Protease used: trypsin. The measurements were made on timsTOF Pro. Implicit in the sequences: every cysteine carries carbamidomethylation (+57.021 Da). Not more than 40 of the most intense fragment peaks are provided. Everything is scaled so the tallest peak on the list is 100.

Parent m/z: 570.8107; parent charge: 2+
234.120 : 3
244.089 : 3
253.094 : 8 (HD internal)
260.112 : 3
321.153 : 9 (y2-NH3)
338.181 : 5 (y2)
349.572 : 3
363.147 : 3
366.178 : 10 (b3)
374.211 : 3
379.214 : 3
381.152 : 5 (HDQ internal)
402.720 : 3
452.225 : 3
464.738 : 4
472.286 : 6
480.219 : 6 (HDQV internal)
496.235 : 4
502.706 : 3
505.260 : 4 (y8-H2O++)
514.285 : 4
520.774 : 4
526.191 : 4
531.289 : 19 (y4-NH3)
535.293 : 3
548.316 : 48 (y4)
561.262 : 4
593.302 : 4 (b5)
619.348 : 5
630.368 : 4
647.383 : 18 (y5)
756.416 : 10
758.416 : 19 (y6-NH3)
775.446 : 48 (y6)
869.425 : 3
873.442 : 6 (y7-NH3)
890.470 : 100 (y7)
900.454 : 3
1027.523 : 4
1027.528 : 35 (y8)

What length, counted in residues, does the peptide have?
9 residues in total.

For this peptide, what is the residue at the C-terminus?
The residue is arginine (R).

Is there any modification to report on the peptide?
No, none.

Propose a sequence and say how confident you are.
IHDQVPLYR, 99%

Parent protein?
Si:dkey-96g2.1 (A0A8C2F883, Cyprinus carpio), residues 232 to 240; the same sequence is also encoded elsewhere (other genes: 1).

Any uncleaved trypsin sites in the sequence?
Zero.